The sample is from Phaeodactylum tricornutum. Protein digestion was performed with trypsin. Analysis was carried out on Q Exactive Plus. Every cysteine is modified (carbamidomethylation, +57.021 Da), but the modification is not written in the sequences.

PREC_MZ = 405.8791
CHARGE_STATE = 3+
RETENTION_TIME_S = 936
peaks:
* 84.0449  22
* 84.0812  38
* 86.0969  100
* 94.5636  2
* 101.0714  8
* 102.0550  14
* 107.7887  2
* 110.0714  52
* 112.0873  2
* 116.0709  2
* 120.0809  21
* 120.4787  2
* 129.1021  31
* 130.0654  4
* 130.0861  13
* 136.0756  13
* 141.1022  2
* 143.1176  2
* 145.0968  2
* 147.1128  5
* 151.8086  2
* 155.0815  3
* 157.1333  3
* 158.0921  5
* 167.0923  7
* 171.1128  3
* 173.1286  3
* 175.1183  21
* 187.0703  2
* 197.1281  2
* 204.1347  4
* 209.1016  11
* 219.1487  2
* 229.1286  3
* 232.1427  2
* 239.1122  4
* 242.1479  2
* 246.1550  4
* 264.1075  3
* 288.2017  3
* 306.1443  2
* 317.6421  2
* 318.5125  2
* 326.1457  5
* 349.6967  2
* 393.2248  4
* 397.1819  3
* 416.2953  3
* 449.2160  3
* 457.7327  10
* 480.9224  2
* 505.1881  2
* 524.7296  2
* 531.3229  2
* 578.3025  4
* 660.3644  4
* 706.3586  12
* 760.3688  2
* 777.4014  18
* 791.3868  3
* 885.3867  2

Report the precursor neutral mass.
M = (m/z − 1.00728) × 3 = 1214.615 Da.

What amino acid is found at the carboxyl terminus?
Arginine, i.e. R.

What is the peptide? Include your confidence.
LSTHAQANFAR
Estimated confidence: 99%

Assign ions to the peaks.
84.04 [immonium Q-NH3], 86.10 [immonium L/I], 101.07 [immonium Q], 110.07 [immonium H], 112.09 [immonium R-NH3], 120.08 [immonium F], 158.09 [y1-NH3], 173.13 [a2], 175.12 [y1], 209.10 [int(HA)], 229.13 [y2-NH3], 239.11 [int(TH)], 246.16 [y2], 326.15 [int(STH)], 393.22 [y3], 397.18 [int(STHA)], 449.22 [y8-NH3++], 457.73 [y8++], 578.30 [y5], 706.36 [y6], 760.37 [y7-NH3], 777.40 [y7]

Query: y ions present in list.
y1, y2, y3, y5, y6, y7 and y8.

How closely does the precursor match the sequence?
Calc. m/z 405.8791, error -0.1 ppm.